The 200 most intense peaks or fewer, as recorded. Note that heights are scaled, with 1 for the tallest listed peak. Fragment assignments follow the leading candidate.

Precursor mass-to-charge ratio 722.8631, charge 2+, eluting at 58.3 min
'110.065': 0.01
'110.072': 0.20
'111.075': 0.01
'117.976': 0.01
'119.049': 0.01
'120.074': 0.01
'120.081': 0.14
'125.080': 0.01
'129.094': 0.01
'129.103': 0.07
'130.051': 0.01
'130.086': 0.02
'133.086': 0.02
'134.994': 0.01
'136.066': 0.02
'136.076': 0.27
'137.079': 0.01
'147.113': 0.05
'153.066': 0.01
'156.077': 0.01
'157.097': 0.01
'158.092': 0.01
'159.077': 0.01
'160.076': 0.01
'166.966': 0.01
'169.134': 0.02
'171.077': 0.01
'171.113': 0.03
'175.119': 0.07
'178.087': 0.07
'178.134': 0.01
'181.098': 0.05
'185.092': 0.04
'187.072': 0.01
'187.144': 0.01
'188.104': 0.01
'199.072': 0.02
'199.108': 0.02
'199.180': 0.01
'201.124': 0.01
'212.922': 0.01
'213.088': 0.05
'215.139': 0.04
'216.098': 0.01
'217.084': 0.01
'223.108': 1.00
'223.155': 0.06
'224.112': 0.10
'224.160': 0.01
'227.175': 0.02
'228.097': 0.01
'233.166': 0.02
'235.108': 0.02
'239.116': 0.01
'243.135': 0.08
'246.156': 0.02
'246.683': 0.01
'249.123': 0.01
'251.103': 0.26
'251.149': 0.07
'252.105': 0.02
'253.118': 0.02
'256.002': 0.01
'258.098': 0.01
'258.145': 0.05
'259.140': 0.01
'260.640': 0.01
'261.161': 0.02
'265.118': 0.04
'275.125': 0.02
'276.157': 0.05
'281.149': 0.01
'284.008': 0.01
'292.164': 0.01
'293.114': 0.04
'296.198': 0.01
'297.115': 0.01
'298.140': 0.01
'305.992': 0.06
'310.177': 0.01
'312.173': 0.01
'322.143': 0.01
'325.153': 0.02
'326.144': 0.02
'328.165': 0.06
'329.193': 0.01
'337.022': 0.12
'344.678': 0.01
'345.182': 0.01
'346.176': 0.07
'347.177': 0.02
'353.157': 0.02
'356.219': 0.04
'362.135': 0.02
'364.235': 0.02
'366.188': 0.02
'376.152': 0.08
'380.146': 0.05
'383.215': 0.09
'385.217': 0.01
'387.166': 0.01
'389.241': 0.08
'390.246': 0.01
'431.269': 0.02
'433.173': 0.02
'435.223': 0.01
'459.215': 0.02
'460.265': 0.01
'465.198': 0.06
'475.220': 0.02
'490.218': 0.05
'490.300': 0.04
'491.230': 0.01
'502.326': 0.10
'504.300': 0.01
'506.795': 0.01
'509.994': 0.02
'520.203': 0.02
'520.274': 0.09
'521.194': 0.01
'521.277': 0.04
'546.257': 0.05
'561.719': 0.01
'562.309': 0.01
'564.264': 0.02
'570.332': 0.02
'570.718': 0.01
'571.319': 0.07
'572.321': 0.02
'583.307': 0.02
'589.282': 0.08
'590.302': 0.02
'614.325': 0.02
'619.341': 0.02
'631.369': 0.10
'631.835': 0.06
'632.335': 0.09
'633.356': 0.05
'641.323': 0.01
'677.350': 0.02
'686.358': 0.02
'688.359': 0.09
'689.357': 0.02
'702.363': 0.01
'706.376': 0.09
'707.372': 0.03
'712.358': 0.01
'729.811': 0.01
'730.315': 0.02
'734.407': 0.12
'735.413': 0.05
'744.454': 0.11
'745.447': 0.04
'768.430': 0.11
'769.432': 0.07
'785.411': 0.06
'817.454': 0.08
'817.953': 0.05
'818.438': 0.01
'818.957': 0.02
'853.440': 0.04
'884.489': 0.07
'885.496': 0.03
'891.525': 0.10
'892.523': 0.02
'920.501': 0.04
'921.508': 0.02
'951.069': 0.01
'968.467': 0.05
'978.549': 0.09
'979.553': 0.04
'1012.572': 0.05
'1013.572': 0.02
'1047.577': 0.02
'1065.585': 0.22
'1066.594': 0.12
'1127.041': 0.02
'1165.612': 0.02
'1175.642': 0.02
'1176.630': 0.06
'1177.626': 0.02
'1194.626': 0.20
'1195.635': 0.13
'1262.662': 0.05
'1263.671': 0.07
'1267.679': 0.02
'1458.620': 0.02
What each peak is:
147.11  y1 +K
276.16  y2 +E
389.24  y3 +L
502.33  y4 +L
631.37  y5 +E
744.45  y6 +L
891.53  y7 +F
978.55  y8 +S
1065.59  y9 +S
1194.63  y10 +E
251.10  b2 +SY
380.15  b3 +E
129.10  y1-H2O
130.09  y1-NH3
258.15  y2-H2O
1047.58  y9-H2O
1176.63  y10-H2O
362.14  b3-H2O
223.11  a2
199.07  internal ES-H2O
199.18  internal LL-CO
215.14  internal LE-CO
217.08  internal ES
227.18  internal LL
233.17  internal FL-CO
235.11  internal SF
243.14  internal LE
261.16  internal FL
265.12  internal YE-CO
293.11  internal YE
322.14  internal SSF
356.22  internal LEL
435.22  internal SSFL
120.08  imm(F)
136.08  imm(Y)
137.08  imm(Y) isotope
224.11  a2 isotope
252.11  b2 isotope
390.25  y3 isotope
892.52  y7 isotope
979.55  y8 isotope
1066.59  y9 isotope
1177.63  y10-H2O isotope
1195.64  y10 isotope
First choice: SYESSFLELLEK
Confidence: very strong
Modifications: none
Calculated monoisotopic mass: 1443.7133 Da
Error: -1.2 ppm
Explained intensity: 48%
Cleavages seen: 10 of 11
Organism: Homo sapiens
Precursor neutral mass: 1443.712 Da

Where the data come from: The specimen is from Homo sapiens. Peptide fragmentation: HCD.